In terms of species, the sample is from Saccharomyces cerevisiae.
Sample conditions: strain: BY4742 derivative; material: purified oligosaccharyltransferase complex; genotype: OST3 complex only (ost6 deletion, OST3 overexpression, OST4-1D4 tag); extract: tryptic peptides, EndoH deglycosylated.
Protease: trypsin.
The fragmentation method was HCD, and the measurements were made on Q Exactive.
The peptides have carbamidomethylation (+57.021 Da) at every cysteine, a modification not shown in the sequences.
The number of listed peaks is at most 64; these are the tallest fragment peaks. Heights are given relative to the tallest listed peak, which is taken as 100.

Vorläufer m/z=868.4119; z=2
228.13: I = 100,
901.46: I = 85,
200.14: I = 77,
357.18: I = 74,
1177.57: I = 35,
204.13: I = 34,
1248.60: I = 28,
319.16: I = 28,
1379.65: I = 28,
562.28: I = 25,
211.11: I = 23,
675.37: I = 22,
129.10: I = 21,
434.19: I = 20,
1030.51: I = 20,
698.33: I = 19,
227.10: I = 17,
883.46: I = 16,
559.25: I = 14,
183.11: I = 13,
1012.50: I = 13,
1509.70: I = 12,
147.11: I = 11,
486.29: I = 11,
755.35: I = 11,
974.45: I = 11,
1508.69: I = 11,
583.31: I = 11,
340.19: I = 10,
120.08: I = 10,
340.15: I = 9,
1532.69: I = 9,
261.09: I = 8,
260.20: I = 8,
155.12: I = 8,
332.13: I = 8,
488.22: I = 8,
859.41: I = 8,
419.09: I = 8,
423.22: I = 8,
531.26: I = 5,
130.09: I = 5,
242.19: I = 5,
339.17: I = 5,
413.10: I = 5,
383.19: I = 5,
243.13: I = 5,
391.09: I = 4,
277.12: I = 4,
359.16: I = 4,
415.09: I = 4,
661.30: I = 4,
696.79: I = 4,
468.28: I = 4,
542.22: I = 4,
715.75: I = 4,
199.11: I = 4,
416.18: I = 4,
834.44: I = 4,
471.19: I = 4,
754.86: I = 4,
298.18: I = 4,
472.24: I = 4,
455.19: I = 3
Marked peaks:
147.11  y1
204.13  y2
319.16  y3
434.19  y4
562.28  y5
675.37  y6
901.46  y8
1030.51  y9
1177.57  y10
1248.60  y11
1379.65  y12
1508.69  y13
754.86  y13(2+)
228.13  b2
357.18  b3
488.22  b4
559.25  b5
1532.69  b13
129.10  y1-H2O
130.09  y1-NH3
416.18  y4-H2O
883.46  y8-H2O
1012.50  y9-H2O
211.11  b2-NH3
339.17  b3-H2O
340.15  b3-NH3
471.19  b4-NH3
200.14  a2
531.26  a5
859.41  precursor-H2O(2+)
199.11  int EP-CO
227.10  int EP
242.19  int IK
243.13  int LE
261.09  int EM
277.12  int FE
332.13  int EMA
340.19  int PEI
359.16  int KDN(+0.98)
468.28  int PEIK
472.24  int IKDN(+0.98)
583.31  int PEIKD
698.33  int PEIKDN(+0.98)
120.08  imm(F)
1509.70  y13 M+1
Ranking:
* NLEMAFEPEIKDN(+0.98)GK, probability 99%
Mods: deamidation on N13 | Theoretical neutral mass: 1734.8135 Da | Matched intensity: 88% | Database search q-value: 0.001 | From protein: Dolichyl-diphosphooligosaccharide--protein glycosyltransferase subunit SWP1 (SWP1, Q02795) | Location: 91-105 | Species: Saccharomyces cerevisiae | Observed mass: 1734.809 Da | Residues whose order the peaks leave open: N1-L2, P8-E9